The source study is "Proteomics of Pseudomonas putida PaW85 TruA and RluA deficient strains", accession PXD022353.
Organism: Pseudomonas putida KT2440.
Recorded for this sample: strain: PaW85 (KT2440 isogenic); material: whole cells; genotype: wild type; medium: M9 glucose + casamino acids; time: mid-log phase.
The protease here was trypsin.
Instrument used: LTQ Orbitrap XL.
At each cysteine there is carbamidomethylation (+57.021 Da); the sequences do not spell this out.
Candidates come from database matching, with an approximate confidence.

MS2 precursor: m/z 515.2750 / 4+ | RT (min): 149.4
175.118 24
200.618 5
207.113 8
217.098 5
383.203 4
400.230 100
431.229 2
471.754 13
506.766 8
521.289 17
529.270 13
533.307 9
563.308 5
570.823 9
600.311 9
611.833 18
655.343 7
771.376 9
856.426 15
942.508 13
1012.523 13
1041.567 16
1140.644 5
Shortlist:
1. KHYELTGLVVFGNAEPQR, highly likely
Modifications: none
Formula: C93H144N26O27
Mass error: +0.7 ppm
Explained intensity: 73%
Backbone bonds with an ion: 8 of 17
Source protein: Uncharacterized protein (PP_1795, Q88LY1)
Neutral mass: 2057.071 Da
Stretches of unproven order: K1-L8, G12-N13, P16-Q17
What each peak is:
175.118	y1 +R
400.230	y3 +PQ
200.618	y3(2+)
529.270	y4 +E
600.311	y5 +A
771.376	y7 +GN
942.508	b8
471.754	b8(2+)
1041.567	b9 +V
521.289	b9(2+)
1140.644	b10 +V
570.823	b10(2+)
383.203	y3-17